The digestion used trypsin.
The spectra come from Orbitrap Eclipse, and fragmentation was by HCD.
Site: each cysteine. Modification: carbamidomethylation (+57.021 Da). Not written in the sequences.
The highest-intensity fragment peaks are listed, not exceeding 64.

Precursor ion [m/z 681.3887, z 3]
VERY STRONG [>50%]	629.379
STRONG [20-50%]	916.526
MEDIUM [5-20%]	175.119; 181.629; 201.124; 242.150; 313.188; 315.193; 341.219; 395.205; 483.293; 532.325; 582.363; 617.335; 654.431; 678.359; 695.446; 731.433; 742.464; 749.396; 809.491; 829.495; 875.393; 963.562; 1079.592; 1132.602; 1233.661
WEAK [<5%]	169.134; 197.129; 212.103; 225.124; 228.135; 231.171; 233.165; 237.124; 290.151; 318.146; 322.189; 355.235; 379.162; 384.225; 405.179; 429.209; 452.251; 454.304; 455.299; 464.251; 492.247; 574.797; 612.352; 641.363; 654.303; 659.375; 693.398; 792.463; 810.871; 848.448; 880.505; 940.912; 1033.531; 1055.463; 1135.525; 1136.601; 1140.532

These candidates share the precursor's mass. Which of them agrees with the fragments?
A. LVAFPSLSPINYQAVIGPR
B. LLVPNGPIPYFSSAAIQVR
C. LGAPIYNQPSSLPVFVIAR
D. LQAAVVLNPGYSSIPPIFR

Candidate D: LQAAVVLNPGYSSIPPIFR. Series b and y, matched ions: 2 for A, 1 for B, 2 for C and 19 for D.

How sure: 99%
Matched peaks:
y1	175.119
internal SI	201.124
internal NP	212.103
b2-17	225.124
internal LN	228.135
b2	242.150
b3	313.188
y5^2	315.193
internal PGY	318.146
y2	322.189
internal AAVV	341.219
b4	384.225
internal PGYS	405.179
a5	455.299
b5	483.293
y4	532.325
b6	582.363
y5-17	612.352
y11^2	617.335
y5	629.379
b7	695.446
y6	742.464
b8-17	792.463
b8	809.491
y7	829.495
y8	916.526
b10	963.562
y9	1079.592
y11	1233.661